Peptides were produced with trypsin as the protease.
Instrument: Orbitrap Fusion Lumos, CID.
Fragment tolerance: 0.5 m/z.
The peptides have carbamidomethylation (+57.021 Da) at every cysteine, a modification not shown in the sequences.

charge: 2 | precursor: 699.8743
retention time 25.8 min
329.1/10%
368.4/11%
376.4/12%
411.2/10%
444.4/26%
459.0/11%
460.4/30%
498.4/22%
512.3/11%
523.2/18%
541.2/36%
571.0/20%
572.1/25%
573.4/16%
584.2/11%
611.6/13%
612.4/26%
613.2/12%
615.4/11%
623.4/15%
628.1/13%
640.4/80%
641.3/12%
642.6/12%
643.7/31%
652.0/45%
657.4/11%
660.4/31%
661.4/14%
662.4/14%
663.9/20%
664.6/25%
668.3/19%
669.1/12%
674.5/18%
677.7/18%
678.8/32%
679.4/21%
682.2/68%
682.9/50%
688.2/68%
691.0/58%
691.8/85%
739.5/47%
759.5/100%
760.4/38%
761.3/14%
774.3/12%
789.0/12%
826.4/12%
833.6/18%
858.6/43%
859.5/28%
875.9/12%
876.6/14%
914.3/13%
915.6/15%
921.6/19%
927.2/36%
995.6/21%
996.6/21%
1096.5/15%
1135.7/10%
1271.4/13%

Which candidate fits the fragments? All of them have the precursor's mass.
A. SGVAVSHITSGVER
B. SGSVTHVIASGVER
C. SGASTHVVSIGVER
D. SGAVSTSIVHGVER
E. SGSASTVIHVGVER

C. b and y ion matches: 7 for A, 7 for B, 15 for C, 5 for D and 7 for E.

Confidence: 0.99
Labelled peaks:
y4: 460.4
y9²⁺: 498.4
b6-H2O: 523.2
b6: 541.2
y5: 573.4
a7: 612.4
y12²⁺: 628.1
b7: 640.4
b7 isotope: 641.3
y6: 660.4
y6 isotope: 661.4
precursor-H2O²⁺: 691.0
b8: 739.5
y7: 759.5
y7 isotope: 760.4
b9: 826.4
y8: 858.6
y8 isotope: 859.5
b10-H2O: 921.6
y9: 995.6
b11: 996.6
y10: 1096.5